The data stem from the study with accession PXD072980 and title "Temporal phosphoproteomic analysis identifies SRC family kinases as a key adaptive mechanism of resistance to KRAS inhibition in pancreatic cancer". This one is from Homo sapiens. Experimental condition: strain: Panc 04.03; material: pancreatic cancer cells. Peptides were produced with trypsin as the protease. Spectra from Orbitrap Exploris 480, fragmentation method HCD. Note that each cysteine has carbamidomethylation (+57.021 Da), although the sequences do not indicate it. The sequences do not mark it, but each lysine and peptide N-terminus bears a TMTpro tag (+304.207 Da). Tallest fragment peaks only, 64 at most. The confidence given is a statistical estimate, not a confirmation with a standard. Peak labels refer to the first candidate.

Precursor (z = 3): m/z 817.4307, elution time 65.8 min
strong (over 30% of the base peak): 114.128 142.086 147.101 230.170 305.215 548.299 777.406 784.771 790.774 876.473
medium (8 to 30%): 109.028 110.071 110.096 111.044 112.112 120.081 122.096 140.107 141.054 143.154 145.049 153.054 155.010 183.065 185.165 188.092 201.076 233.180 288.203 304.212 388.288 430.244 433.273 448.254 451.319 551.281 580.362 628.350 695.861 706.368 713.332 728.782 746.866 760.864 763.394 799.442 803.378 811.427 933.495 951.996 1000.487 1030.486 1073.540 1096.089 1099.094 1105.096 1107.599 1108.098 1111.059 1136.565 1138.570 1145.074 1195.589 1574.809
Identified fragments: 451.319 y1; 580.362 y2; 628.350 y4^2; 1574.809 y7; 951.996 y11^2; 433.273 b1; 548.299 b2; 706.368 b4; 777.406 b5; 876.473 b6; 933.495 b7; 1195.589 b9; 1000.487 b12^2; 784.771 p-H3PO4^3; 811.427 p-H2O^3; 120.081 imm. F; 305.215 intact tag
Proposed sequence: QDSAAVGFDY(+79.97)KEK
ID confidence: very strong
PTMs: phosphorylation on Y10; Mass error: -0.4 ppm; Explained intensity: 29%; Bonds covered: 9 of 12; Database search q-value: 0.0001; Organism: Homo sapiens; Observed mass: 2449.270 Da; Order not fixed by the main ion series: S3-A4, F8-D9, Y10-K11